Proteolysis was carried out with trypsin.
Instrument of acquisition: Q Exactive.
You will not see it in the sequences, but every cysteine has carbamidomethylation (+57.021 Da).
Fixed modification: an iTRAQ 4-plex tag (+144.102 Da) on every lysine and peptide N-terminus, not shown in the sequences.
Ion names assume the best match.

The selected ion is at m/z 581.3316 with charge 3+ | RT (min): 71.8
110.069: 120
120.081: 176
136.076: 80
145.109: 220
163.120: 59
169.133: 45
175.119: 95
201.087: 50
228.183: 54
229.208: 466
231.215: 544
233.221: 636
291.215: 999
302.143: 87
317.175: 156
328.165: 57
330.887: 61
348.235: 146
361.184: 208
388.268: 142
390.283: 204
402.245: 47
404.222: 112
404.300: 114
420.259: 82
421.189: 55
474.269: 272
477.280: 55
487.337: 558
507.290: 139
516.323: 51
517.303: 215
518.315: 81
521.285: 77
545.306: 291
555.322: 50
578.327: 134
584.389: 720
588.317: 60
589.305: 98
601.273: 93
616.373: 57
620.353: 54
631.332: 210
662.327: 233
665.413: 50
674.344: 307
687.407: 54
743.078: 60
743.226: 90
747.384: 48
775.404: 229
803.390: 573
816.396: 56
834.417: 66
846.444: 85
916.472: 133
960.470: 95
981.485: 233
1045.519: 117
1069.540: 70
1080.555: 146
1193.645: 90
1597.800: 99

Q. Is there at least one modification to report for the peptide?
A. Nope.

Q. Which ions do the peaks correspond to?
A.
  145.109 cleaved tag
  291.215 y1
  361.184 b2
  390.283 y2
  474.269 b3
  487.337 y3
  545.306 b4
  584.389 y4
  674.344 b5
  803.390 b6
  916.472 b7
  1045.519 b8

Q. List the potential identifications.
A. SEIAEELELPPVK - confident, 99%

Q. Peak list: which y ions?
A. y1, y2, y3 and y4.

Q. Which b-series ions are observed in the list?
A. b2, b3, b4, b5, b6, b7 and b8.

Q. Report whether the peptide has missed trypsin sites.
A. No missed sites.